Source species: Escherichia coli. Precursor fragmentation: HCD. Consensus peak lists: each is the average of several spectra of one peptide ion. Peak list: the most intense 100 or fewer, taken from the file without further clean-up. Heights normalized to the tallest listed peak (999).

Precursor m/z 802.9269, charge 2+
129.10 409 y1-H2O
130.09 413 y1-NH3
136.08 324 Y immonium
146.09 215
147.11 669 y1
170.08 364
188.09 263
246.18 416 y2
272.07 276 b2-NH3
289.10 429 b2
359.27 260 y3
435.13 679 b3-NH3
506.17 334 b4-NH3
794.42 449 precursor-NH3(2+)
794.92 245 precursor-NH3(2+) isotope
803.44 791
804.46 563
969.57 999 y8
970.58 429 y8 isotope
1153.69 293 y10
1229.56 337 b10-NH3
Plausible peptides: {"QC[+57.0215]YALPERLDLVK": "99%"}
Modifications: carbamidomethylation on C2
Calculated mass: 1603.8392 Da
Share of listed intensity explained: 76%
Bonds covered: 6 of 12
From protein: Ribonuclease R (rnr, P21499)
Residues the ladder does not order: Q1-C2, A4-L5, P6-D10